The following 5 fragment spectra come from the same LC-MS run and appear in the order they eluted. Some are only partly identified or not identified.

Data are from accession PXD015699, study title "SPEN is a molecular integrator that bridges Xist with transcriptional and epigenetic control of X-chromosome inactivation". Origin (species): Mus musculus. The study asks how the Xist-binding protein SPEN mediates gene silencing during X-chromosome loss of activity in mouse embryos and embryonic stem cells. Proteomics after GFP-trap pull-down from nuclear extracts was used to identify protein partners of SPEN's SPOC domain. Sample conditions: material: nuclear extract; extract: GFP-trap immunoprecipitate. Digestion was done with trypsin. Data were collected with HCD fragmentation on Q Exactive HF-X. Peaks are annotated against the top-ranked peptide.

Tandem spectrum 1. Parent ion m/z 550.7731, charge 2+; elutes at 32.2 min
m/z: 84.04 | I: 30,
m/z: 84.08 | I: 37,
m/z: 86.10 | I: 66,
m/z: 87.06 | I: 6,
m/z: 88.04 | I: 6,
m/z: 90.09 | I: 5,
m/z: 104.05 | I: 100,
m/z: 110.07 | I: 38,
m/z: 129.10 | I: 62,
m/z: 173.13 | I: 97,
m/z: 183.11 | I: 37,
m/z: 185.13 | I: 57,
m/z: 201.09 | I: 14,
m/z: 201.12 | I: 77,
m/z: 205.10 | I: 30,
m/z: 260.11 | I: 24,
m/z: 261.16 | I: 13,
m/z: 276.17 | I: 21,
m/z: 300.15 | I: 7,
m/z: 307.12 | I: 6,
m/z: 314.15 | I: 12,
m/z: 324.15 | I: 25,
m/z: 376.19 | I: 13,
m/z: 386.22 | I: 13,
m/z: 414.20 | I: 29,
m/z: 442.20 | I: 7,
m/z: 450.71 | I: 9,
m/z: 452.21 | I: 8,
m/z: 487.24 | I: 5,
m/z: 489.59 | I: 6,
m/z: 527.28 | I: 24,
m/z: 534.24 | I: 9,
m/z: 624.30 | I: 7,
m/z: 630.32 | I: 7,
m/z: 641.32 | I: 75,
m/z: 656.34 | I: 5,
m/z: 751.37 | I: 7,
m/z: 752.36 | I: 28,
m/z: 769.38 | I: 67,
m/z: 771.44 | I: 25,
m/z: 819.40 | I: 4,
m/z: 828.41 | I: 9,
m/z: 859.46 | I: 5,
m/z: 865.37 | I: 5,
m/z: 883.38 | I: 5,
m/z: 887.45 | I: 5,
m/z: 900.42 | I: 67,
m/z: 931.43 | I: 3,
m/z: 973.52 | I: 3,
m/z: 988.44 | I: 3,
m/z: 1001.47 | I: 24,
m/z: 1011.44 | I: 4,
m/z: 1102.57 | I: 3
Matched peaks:
y1 +R[+10.0083]: 185.13
y2 +D: 300.15
y3 +N: 414.20
y4 +L: 527.28
y5 +N: 641.32
y6 +Q: 769.38
y7 +M: 900.42
y7^2+: 450.71
y8 +T: 1001.47
b2 +VT: 201.12
y5-NH3: 624.30
y6-H2O: 751.37
y6-NH3: 752.36
y6-H2O^2+: 376.19
b2-H2O: 183.11
b3-H2O: 314.15
a2: 173.13
MQ internal: 260.11
imm. Q-NH3: 84.04
imm. L/I: 86.10
imm. N: 87.06
imm. D: 88.04
imm. M: 104.05
Potential peptides:
1. VTMQNLNDR[+10.0083], almost certain, 99%
Formula: C37[13C]6H75N11[15N]4O16S
Monoisotopic mass: 1099.5320 Da
Error: -0.3 ppm
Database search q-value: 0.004

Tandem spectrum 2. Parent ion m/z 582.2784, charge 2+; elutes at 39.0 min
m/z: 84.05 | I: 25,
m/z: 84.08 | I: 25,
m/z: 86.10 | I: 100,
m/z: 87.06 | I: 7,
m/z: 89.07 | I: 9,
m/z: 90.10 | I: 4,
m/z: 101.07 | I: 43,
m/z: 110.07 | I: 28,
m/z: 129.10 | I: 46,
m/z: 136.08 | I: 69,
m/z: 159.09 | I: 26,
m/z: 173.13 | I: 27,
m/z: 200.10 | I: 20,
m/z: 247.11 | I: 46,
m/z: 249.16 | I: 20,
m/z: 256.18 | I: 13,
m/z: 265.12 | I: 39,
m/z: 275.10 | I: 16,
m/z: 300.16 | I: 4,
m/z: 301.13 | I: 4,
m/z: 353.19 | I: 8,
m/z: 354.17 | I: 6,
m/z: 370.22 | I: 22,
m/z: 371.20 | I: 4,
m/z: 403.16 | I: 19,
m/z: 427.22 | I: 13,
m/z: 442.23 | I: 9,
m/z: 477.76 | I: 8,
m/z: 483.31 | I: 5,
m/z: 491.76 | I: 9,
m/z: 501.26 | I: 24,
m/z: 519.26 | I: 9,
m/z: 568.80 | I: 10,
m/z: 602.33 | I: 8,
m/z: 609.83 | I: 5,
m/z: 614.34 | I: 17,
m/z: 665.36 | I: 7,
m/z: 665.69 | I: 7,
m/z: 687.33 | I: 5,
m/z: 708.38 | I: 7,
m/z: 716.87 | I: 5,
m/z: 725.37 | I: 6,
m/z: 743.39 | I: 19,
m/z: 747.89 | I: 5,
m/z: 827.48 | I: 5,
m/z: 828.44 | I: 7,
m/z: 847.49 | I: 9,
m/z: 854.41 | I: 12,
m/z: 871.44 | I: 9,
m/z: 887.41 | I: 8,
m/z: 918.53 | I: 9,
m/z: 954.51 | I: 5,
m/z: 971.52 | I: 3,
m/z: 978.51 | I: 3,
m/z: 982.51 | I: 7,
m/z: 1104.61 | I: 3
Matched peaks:
y2 +TK[+8.0142]: 256.18
y3 +N: 370.22
y4 +M: 501.26
y5 +L: 614.34
y6 +E: 743.39
y7 +Q: 871.44
y3-NH3: 353.19
y6-H2O: 725.37
y7-NH3: 854.41
y7-H2O^2+: 427.22
b2-H2O: 275.10
b3-H2O: 403.16
a2: 265.12
QEL internal: 371.20
imm. E-H2O: 84.05
imm. L/I: 86.10
imm. N: 87.06
imm. Q: 101.07
imm. Y: 136.08
Potential peptides:
1. EYQELMNTK[+8.0142], almost certain, 99%
Formula: C43[13C]6H78N10[15N]2O18S
Monoisotopic mass: 1162.5420 Da
Error: +0.2 ppm
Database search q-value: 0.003

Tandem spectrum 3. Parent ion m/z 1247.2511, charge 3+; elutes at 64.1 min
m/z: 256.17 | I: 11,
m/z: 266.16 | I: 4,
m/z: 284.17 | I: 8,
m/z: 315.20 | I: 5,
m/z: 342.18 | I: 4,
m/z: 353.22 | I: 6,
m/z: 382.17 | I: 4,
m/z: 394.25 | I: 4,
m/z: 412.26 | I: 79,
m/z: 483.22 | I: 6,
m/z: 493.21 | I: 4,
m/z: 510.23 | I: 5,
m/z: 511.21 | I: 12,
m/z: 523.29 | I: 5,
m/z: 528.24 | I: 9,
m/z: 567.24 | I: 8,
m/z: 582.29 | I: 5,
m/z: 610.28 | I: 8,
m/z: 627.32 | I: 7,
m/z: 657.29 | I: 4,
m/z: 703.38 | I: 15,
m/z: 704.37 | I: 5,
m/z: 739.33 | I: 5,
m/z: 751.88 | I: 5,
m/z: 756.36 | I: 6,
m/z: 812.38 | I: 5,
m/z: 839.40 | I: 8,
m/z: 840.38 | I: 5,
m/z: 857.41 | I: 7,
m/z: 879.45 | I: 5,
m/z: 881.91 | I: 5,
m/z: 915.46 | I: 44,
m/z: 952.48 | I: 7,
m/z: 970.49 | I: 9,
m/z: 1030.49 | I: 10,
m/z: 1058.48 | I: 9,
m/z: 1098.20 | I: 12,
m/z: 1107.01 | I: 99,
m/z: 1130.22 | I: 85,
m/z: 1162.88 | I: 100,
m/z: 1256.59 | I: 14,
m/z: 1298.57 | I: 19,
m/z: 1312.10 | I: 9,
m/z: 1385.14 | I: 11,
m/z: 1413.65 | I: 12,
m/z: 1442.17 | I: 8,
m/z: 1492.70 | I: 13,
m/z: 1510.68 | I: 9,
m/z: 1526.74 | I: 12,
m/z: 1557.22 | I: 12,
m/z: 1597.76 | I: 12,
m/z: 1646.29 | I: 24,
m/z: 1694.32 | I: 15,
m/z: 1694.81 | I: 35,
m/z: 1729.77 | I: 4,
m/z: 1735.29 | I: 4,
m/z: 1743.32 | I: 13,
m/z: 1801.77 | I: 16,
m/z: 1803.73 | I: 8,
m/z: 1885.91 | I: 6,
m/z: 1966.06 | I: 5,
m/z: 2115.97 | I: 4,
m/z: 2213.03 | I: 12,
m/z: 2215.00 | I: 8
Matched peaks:
y3 +PAK: 315.20
y4 +P: 412.26
y6 +YQ: 703.38
y8 +PD: 915.46
y9 +D: 1030.49
y18: 2115.97
y18^2+: 1058.48
y19 +P: 2213.03
y19^2+: 1107.01
y22^2+ +GEL: 1256.59
y24^2+ +EQ: 1385.14
b4: 342.18
b6 +GE: 528.24
b7 +V: 627.32
b8 +E: 756.36
b9 +T: 857.41
b10 +L: 970.49
b14: 1413.65
b15 +L: 1526.74
y4-H2O: 394.25
y5-NH3: 523.29
y23-NH3^2+: 1312.10
y28-NH3^2+: 1597.76
b5-NH3: 382.17
b6-H2O: 510.23
b6-NH3: 511.21
b7-NH3: 610.28
b8-NH3: 739.33
b9-H2O: 839.40
b9-NH3: 840.38
b10-H2O: 952.48
Potential peptides:
1. VGANGEVETLEQGELPPQEDSSWQKDPDYQPPAK isolated at M+1, highly likely, 90%
Formula: C162H244N42O60
Monoisotopic mass: 3737.7333 Da
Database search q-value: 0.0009
Protein: Transcriptional repressor CTCF (Ctcf, Q61164)
Taxon: Mus musculus

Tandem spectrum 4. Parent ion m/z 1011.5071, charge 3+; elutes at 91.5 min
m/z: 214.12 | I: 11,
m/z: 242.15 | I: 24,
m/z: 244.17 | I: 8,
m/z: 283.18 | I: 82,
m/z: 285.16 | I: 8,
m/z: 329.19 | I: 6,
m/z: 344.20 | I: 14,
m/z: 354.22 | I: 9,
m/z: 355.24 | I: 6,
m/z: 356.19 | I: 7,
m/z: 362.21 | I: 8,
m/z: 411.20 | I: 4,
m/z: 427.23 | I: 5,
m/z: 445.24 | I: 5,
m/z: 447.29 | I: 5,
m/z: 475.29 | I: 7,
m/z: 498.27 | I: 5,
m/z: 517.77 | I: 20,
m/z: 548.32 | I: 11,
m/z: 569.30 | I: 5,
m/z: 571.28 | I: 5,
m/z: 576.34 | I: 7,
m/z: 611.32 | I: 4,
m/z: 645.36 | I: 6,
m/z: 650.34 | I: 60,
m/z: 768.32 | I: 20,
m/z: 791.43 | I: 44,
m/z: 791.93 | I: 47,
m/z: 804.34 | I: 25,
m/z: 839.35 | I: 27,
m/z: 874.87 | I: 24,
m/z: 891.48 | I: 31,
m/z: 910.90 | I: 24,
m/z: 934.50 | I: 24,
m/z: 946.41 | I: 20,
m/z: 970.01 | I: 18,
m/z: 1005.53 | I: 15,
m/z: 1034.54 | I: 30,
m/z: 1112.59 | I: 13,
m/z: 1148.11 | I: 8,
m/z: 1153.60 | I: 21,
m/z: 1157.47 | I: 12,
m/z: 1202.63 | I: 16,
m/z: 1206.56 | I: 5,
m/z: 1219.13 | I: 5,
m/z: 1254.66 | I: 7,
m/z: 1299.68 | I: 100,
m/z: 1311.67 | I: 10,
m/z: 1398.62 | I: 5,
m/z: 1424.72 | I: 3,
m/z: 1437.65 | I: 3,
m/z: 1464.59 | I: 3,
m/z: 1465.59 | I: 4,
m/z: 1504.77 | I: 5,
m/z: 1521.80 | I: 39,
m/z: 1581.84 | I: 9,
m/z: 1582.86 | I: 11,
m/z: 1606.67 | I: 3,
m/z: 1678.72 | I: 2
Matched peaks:
b3 +AAA: 214.12
b4 +A: 285.16
b5 +A: 356.19
b6 +A: 427.23
b7 +A: 498.27
b8 +A: 569.30
Potential peptides:
1. AAAAAAAAAAAAASVGGTIPGPGPGGGQ[+0.9840]SPREGGER isolated at M+2, about even, 55%

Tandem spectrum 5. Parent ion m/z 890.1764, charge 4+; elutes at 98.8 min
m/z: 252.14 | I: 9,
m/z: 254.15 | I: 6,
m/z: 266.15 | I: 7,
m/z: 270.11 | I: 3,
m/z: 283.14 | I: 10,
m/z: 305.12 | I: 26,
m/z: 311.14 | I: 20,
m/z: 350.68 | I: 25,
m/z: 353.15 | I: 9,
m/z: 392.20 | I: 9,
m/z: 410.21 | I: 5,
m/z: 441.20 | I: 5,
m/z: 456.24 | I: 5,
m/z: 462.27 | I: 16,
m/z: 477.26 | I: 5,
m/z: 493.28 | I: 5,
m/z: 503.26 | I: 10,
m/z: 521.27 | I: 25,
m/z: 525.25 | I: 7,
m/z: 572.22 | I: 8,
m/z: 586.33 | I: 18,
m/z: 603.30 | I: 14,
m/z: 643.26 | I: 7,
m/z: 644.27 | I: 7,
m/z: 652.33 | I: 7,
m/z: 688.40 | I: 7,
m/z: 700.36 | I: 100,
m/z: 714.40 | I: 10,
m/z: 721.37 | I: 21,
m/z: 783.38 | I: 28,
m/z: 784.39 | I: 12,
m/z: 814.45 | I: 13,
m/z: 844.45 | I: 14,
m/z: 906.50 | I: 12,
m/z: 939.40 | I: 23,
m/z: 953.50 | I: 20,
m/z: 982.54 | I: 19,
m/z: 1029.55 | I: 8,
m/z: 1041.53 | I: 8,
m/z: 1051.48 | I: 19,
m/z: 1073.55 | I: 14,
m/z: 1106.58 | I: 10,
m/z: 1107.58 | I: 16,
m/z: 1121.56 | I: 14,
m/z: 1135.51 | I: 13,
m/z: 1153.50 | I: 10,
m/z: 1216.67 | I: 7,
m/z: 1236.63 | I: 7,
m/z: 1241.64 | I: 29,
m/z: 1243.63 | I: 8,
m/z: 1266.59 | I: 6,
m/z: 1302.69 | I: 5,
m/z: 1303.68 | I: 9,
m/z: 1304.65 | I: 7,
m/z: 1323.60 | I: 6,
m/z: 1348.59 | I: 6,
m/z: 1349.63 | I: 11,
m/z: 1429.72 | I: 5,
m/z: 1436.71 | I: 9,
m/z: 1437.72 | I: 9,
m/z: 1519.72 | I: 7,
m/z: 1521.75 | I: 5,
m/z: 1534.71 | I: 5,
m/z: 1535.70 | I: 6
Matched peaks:
y5: 603.30
y6 +P: 700.36
y6^2+: 350.68
y7^2+ +T[+79.9663]: 441.20
y9 +GL: 1051.48
y14: 1534.71
b6: 525.25
b8 +PV: 721.37
b12: 1073.55
b14 +PA: 1241.64
y7-H3PO4^2+: 392.20
y9-H3PO4: 953.50
y9-H3PO4^2+: 477.26
y14-H3PO4: 1436.71
y15-H3PO4^2+: 784.39
PPG internal: 252.14
PPA internal: 266.15
PDG internal: 270.11
PPAPV internal: 462.27
PPGTPA internal: 521.27
y14-H3PO4 isotope: 1437.72
Potential peptides:
1. GAMPPAPVPPGTPAPPGPATMMPDGTLGLT[+79.9663]PPTTER, highly likely, 90%
Formula: C153H246N39O50PS3
Monoisotopic mass: 3556.6806 Da
Error: -1.1 ppm
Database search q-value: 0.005
Protein: Non-POU domain-containing octamer-binding protein (Nono, Q99K48)
Taxon: Mus musculus